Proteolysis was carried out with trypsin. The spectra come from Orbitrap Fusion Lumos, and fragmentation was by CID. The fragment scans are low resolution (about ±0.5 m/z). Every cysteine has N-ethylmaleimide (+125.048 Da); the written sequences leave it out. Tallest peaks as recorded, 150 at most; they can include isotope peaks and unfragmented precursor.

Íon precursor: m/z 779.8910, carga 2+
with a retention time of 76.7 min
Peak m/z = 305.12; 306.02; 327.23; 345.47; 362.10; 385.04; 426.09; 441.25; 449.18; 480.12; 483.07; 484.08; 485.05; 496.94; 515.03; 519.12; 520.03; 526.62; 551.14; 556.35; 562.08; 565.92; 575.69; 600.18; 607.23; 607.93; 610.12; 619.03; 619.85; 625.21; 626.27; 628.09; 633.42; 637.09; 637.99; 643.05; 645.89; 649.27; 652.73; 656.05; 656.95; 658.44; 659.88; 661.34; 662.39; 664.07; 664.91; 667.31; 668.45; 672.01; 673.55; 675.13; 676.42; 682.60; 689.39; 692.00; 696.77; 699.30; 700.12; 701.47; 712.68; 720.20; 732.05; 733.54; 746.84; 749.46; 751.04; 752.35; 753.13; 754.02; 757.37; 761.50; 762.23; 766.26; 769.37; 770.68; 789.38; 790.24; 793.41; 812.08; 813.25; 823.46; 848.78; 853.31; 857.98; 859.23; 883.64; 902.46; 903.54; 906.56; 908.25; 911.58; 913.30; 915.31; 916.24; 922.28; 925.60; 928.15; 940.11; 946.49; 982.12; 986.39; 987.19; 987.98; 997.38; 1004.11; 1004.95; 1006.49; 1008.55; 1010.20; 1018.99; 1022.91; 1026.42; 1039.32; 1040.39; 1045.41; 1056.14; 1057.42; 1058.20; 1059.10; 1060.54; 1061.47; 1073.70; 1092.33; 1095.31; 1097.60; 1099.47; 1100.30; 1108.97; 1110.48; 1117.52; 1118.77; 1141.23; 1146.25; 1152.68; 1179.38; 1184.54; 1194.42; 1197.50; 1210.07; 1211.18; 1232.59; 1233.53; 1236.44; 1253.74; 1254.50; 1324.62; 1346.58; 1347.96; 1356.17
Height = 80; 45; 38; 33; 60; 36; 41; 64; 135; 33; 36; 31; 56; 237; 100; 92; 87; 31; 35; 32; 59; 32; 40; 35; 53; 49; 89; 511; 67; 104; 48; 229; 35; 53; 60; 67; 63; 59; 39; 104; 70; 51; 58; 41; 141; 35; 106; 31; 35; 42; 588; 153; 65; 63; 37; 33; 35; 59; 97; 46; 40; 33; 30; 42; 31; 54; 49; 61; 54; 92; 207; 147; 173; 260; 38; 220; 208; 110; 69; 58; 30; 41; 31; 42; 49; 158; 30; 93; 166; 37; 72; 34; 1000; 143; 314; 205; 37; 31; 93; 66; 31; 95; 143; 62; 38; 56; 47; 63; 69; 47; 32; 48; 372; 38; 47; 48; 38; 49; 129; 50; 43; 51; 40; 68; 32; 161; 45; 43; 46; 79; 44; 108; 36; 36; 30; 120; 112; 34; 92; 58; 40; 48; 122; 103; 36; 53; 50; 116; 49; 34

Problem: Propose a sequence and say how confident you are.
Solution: EGTSSAIFFGLSGTGK
Confidence in the match: near certain
Other candidates: none close

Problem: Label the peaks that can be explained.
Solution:
| m/z | ion |
|---|---|
| 305.12 | y3 |
| 362.10 | y4 |
| 449.18 | y5 |
| 562.08 | y6 |
| 619.03 | y7 |
| 766.26 | y8 |
| 913.30 | y9 |
| 1026.42 | y10 |
| 1097.60 | y11 |
| 1184.54 | y12 |
| 997.38 | b10 |
| 1110.48 | b11 |
| 1197.50 | b12 |
| 515.03 | b6-18 |
| 628.09 | b7-18 |
| 922.28 | b9-18 |
| 1179.38 | b12-18 |
| 1236.44 | b13-18 |
| 770.68 | p-18^2 |
| 619.85 | y7 isotope |